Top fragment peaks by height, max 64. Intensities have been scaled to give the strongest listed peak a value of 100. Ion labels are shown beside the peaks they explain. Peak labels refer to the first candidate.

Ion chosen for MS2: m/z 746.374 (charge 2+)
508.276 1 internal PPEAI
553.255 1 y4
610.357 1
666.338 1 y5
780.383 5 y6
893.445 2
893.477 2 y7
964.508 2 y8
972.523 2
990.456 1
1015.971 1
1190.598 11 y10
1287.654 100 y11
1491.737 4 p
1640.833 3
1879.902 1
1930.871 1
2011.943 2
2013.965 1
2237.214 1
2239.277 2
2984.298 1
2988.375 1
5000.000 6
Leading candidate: GFPPEAINLFC[Carbamidomethyl]AR (confident, 99%)
PTMs: carbamidomethylation on C11
Molecular formula: C68H102N18O18S
Share of listed intensity explained: 82%
Precursor neutral mass: 1490.733 Da
Order not fixed by the main ion series: G1-F2, P4-E5, F10-R13

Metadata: The sample was prepared from Adineta vaga. Conditions of this sample: material: whole animal soluble protein extract. Cleaved with trypsin. Mass spectrometer used: timsTOF Pro.